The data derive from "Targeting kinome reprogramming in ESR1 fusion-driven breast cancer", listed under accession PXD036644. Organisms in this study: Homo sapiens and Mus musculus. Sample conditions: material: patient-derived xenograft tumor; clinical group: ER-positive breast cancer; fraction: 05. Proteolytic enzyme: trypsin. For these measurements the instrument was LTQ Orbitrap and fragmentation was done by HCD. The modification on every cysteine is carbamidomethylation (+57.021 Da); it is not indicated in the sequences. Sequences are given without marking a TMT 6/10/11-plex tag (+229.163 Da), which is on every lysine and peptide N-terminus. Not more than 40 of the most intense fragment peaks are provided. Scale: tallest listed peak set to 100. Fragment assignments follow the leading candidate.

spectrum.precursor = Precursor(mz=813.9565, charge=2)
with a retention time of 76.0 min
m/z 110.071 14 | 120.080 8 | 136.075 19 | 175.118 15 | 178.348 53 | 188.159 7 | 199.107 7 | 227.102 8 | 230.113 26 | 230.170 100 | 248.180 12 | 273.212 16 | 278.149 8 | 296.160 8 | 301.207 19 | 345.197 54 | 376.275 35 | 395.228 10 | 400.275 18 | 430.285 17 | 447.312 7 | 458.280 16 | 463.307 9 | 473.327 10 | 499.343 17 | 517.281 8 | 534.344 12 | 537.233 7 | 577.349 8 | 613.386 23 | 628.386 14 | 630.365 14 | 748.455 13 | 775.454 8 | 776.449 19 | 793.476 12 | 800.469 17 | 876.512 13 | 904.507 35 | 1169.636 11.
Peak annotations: 376.275 y1 +K | 447.312 y2 +A | 534.344 y3 +S | 1169.636 y8 | 345.197 b1 +D | 458.280 b2 +I | 430.285 a2 | 537.233 int. PYFE | 120.080 immonium F | 136.075 immonium Y | 230.170 cleaved tag
Candidate sequences:
1) DIPYFEVSAK (prob. 0.99)
Calculated monoisotopic mass: 1625.9071 Da | Mass error: -5.3 ppm | Protein match: Ras-related protein Rab-7b (RAB7B, Q96AH8) | Residues: 146-155 | Neutral mass: 1625.898 Da | Residues the ladder does not order: P3-V7